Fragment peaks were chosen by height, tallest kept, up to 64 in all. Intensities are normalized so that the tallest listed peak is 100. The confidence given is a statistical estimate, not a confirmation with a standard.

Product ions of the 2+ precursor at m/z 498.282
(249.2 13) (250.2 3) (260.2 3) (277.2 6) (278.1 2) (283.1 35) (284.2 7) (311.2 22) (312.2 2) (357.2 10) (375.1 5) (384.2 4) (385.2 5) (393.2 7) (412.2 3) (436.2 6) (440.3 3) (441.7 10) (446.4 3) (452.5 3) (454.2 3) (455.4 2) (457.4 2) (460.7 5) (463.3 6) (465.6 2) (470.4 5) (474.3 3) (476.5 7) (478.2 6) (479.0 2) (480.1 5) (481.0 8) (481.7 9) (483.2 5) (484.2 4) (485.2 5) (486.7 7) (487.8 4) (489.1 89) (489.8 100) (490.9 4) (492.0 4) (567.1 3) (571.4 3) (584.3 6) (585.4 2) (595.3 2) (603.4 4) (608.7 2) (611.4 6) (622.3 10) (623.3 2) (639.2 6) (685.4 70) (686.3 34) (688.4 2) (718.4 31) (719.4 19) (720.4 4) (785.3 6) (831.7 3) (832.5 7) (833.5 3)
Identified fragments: y2 +LK (260.2); y3 +P (357.2); y4 +L (470.4); y5 +N (584.3); y6 +T (685.4); b2 +YF (311.2); b3 +T (412.2); b5 +NL (639.2); b5-NH3 (622.3); b6-H2O (718.4); a2 (283.1); a3 (384.2); prec-H2O²⁺ (489.1); y5 isotope (585.4); b5-NH3 isotope (623.3); y6 isotope (686.3); b6-H2O isotope (719.4)
Candidate peptides:
#1 YFTNLPLK (prob. 99%)
Molecular formula: C49H74N10O12 | Monoisotopic mass: 994.5488 Da | Matched intensity: 53% | Bond coverage: 5 of 7 | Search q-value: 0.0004 | Neutral mass: 994.549 Da

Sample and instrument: Taxon: Ceratopteris richardii. Recorded for this sample: run type: fraction series; material: frond extract; extract: native extract, size exclusion chromatography. Digestion enzyme: trypsin. The instrument used was Orbitrap Fusion. Low-resolution MS/MS; allow 0.5 m/z on fragment masses.